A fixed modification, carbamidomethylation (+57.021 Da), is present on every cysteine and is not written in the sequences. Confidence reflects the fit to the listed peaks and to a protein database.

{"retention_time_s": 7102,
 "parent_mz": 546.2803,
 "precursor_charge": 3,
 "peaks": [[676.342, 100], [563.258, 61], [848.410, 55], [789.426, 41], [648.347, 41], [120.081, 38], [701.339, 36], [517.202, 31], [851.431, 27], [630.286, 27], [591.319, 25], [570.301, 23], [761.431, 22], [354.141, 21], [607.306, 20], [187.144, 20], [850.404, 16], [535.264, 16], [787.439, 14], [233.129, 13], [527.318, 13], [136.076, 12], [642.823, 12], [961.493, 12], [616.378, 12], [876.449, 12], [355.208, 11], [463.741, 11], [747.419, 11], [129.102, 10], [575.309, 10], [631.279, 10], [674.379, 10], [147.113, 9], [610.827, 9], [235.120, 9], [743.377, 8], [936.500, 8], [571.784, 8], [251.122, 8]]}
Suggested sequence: REGGYLIFMNTHAK
How sure: near certain, 99%
PTMs: none | Chemical formula: C73H113N21O20S | Precursor mass error: -0.0 ppm | Bonds covered: 7 of 13 | Order not fixed by the main ion series: R1-Y5, N10-T11, H12-A13
Annotated peaks:
- 676.342: b6
- 563.258: b5
- 848.410: y7
- 789.426: b7
- 648.347: a6
- 120.081: immonium F
- 701.339: y6
- 570.301: y5
- 761.431: a7
- 535.264: a5
- 136.076: immonium Y
- 961.493: y8
- 355.208: y3
- 129.102: y1-H2O
- 147.113: y1
- 936.500: b8
Probably co-isolated: DTHYLLGTAAGPHPYPTM(+15.99)VK (4+), giving b3 354.141, b4 517.202, y5 591.319, b5 630.286, b6 743.377, y7 851.431

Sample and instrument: Proteins were cut into peptides with trypsin.